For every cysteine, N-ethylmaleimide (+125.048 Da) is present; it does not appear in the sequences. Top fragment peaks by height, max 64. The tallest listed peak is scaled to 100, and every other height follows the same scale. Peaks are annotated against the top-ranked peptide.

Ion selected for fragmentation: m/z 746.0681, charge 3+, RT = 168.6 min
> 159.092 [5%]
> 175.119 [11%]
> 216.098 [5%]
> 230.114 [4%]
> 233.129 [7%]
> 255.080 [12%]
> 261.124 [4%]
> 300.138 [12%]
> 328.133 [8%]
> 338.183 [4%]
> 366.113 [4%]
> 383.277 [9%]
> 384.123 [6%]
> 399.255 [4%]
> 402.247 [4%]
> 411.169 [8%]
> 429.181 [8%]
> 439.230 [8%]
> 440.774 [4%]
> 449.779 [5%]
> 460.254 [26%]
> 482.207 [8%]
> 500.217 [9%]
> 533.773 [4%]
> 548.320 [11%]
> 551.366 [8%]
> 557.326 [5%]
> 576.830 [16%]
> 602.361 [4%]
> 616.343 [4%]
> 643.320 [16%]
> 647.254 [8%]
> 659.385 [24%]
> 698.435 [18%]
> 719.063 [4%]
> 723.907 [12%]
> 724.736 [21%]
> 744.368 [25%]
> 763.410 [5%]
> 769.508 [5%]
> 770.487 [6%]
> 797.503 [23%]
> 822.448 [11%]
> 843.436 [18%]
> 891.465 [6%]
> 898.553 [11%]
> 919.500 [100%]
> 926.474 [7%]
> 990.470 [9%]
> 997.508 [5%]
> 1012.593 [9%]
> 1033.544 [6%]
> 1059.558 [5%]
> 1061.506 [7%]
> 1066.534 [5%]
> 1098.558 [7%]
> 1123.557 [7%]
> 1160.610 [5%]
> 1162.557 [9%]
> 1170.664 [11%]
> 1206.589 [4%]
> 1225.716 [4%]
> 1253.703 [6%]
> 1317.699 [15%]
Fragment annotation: 919.500 y8; 460.254 y8^2+; 659.385 y6; 797.503 b7; 724.736 p-CH4SO^3+; 698.435 b6; 576.830 b11-H2O^2+; 1317.699 b12; 1170.664 b11; 822.448 y7; 898.553 b8; 175.119 y1; 548.320 b10-H2O^2+; 383.277 b3; 1012.593 b9; 551.366 b5; 1123.557 y10; 233.129 internal PY-CO; 1253.703 b12-CH4SO; 557.326 b10^2+; 1160.610 y11-CH4SO; 216.098 internal TN; 769.508 a7; 1066.534 y9; 449.779 b8^2+; 1059.558 y10-CH4SO; 440.774 b8-H2O^2+; 399.255 b7^2+; 602.361 y5; 261.124 internal PY; 533.773 y9^2+; 402.247 y3; 1206.589 y11-H2O
Possible identities: {"RLLPAFVTNTGM(ox)PYGTVNLR": "99%"}
Modified residues: oxidation on M12
Formula: C100H162N28O28S
Error: -0.4 ppm
Share of listed intensity explained: 61%
Backbone bonds with an ion: 14 of 19
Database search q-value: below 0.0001
Source protein: alpha-1,2-Mannosidase (Edem1, M9PG98)
Measured neutral mass: 2235.182 Da
Order taken from the database: R1-L3, P4-A5, T16-V17, N18-L19

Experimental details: Derived from Drosophila melanogaster. Sample details: strain: S2R+; material: cells; genotype: control knockdown (lacZ dsRNA). Protein cleavage by trypsin. The mass spectrometer used was Q Exactive Plus, with HCD as the fragmentation method.